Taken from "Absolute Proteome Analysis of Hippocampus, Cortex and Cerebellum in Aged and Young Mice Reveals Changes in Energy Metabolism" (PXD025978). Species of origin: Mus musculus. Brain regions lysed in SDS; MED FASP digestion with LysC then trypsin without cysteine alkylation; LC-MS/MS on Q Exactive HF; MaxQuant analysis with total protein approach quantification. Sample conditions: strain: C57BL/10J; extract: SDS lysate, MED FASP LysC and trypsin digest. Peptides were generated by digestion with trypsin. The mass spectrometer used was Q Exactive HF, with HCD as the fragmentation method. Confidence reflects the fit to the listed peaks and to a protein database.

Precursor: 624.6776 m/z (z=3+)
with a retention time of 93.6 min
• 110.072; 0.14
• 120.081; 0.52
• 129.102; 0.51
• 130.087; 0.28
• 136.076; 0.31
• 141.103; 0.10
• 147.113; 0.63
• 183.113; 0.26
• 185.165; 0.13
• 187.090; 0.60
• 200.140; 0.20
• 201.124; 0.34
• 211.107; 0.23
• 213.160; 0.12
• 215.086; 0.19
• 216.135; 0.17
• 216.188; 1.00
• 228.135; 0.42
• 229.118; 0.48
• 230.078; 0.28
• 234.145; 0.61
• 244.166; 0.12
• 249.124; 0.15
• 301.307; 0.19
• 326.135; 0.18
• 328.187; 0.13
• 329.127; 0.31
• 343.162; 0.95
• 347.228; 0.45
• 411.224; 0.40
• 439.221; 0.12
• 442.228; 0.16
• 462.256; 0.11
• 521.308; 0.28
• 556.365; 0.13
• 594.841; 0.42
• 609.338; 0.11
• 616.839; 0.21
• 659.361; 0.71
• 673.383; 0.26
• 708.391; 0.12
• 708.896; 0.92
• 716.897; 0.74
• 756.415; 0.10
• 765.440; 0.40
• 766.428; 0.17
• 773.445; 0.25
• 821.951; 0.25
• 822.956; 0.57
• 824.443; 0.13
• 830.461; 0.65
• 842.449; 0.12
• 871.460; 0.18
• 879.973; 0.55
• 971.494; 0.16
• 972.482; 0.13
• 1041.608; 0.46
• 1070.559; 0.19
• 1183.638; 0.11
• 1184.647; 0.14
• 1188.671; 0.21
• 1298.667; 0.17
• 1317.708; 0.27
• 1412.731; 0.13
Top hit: INDLVEFPVRNLDLSK (prob. 0.99)
Calculated mass: 1871.0153 Da
Explained intensity: 62%
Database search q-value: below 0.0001
Protein match: Ubiquitin carboxyl-terminal hydrolase 19 (Usp19, Q3UJD6)
Residues: 1163-1178
Neutral mass: 1871.011 Da
Assignments: immonium F at 120.081; y1-H2O at 129.102; y1-NH3 at 130.087; y1 at 147.113; int LS-H2O at 183.113; int LV-CO at 185.165; a2 at 200.140; int LS at 201.124; b2-NH3 at 211.107; int LV at 213.160; y2-H2O at 216.135; b2 at 228.135; int DL at 229.118; int ND at 230.078; y2 at 234.145; b3-NH3 at 326.135; int DLV at 328.187; b3 at 343.162; y3 at 347.228; b4-NH3 at 439.221; int NDLV at 442.228; y4 at 462.256; y9++ at 521.308; y10++ at 594.841; y11++ at 659.361; y12++ at 708.896; y13++ at 765.440; y14++ at 822.956; y15-NH3++ at 871.460; y15++ at 879.973; y9 at 1041.608; b10 at 1183.638; b10 M+1 at 1184.647; y10 at 1188.671; y11 at 1317.708